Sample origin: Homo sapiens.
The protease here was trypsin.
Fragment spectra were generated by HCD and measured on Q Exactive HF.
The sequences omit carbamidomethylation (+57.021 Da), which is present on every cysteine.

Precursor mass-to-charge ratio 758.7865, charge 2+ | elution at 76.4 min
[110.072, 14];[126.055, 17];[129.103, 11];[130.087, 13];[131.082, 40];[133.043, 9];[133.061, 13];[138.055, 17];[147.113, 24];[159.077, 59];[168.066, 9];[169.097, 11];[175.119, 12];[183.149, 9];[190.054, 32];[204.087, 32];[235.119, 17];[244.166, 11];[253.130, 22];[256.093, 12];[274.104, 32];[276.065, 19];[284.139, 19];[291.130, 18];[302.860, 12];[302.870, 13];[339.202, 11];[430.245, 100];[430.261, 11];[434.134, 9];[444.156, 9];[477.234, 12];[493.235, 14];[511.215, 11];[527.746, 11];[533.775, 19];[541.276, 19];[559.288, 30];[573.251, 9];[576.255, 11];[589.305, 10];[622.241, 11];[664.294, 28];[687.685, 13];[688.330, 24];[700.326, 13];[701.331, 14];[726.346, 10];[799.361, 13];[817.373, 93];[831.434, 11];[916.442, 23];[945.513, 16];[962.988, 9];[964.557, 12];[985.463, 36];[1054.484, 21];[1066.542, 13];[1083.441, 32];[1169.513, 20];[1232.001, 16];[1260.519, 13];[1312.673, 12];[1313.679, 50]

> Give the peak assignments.
430.245 y3, 817.373 y6, 159.077 b2, 131.082 a2, 985.463 y8-H3PO4, 1083.441 y8, 274.104 b3, 559.288 y4, 688.330 y5, 147.113 y1, 916.442 y7, 541.276 y4-H2O, 284.139 PW internal, 276.065 DC internal, 493.235 y8-H3PO4^2, 1260.519 y10-H3PO4, 130.087 y1-NH3, 799.361 y6-H2O, 256.093 b3-H2O, 622.241 y9^2, 129.103 y1-H2O, 133.043 imm C(cam), 434.134 b4, 573.251 y9-H3PO4^2

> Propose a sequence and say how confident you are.
SADCS[Phospho]VEEEPWK
ID confidence: 0.99
Could also be: none

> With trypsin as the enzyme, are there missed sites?
No site was missed.

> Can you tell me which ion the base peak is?
m/z 430.245: y3, the last 3 residues (PWK), charge 1+.

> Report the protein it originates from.
Excitatory amino acid transporter 2 (SLC1A2, P43004), residues 560 to 571.